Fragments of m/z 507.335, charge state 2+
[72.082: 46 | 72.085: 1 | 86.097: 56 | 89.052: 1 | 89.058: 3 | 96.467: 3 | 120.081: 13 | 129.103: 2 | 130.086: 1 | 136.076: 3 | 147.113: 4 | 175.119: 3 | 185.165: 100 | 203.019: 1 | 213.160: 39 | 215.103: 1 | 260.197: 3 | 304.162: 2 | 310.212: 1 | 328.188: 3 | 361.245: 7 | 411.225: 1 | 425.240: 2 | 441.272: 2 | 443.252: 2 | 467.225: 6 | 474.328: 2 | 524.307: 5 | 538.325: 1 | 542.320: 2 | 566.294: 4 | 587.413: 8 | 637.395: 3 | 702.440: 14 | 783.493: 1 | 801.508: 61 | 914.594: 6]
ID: VIVDLLTIK
Assignment confidence: high, 99%
Modified residues: none
Elemental formula: C48H88N10O13
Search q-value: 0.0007
Protein: Carboxypeptidase (WBGene00090070, A0A2A6BFV7)
Order not fixed by the main ion series: none
Matched peaks: V immonium (72.08); L/I immonium (86.10); y1-H2O (129.10); y1-NH3 (130.09); y1 (147.11); a2 (185.17); b2 (213.16); internal VD (215.10); y2 (260.20); internal IVD (328.19); y3 (361.25); internal IVDL (441.27); internal DLLT (443.25); y4 (474.33); y5 (587.41); y6 (702.44); y7-H2O (783.49); y7 (801.51); y8 (914.59)

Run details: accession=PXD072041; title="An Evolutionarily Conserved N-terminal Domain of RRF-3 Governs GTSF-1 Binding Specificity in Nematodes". Organisms in this study: Caenorhabditis briggsae and Pristionchus pacificus. Conditions of this sample: material: whole animals (gravid adults); genotype: wild type; treatment: IgG control (rabbit IgG); time: adult; extract: immunoprecipitation. The peptides come from proteins digested with trypsin. Fragmentation: HCD; instrument: Q Exactive Plus.